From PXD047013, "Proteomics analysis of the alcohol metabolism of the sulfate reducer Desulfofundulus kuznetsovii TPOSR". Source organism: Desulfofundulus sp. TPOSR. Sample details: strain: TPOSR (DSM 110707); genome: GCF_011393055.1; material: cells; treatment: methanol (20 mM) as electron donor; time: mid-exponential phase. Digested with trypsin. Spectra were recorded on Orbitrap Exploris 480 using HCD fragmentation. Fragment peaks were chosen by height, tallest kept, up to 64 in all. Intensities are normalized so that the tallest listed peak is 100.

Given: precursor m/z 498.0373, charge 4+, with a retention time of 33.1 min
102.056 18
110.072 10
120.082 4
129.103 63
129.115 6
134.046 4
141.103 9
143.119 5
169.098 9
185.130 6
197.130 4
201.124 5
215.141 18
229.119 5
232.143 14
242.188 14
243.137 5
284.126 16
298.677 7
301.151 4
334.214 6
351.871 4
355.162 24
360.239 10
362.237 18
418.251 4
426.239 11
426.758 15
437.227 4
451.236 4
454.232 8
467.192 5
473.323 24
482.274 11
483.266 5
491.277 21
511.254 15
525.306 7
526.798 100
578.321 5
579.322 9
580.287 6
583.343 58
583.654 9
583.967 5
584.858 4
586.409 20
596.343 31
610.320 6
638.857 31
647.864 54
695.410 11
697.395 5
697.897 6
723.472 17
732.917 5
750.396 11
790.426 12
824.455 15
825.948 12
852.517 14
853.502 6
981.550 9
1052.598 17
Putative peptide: LKPADAVEIAEEHLLKGR (prob. 98%)
Modifications: none
Formula: C88H149N25O27
Calculated monoisotopic mass: 1988.1055 Da
Mass error: +7.3 ppm
Explained intensity: 82%
Cleavages seen: 15 of 17
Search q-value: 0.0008
Peak labels: 526.80 (y9(2+)); 583.34 (y10(2+)); 647.86 (y11(2+)); 638.86 (y11-H2O(2+)); 596.34 (b6); 355.16 (int(PADA)); 473.32 (y4); 491.28 (y8(2+)); 586.41 (y5); 215.14 (int(EI-CO)); 362.24 (y6(2+)); 102.06 (imm. E); 723.47 (y6); 1052.60 (y9); 284.13 (int(PAD)); 824.46 (b8); 426.76 (y7(2+)); 242.19 (b2); 852.52 (y7); 232.14 (y2); 825.95 (y15(2+)); 790.43 (y14(2+)); 750.40 (b14-NH3(2+)); 482.27 (y8-H2O(2+)); 695.41 (b7); 110.07 (imm. H); 360.24 (y3); 169.10 (int(PA)); 141.10 (int(PA-CO)); 579.32 (b6-NH3); 981.55 (y8); 454.23 (int(PADAV)); 298.68 (b6(2+)); 525.31 (b5); 697.90 (y12(2+) iso1); 129.12 (imm. R); 185.13 (int(IA)); 578.32 (b6-H2O); 467.19 (int(AEEH)); 732.92 (y13(2+)); 243.14 (int(EI)); 201.12 (int(VE-CO)); 229.12 (int(VE)); 697.40 (y12(2+)); 197.13 (b4-NH3(2+)); 418.25 (y7-NH3(2+))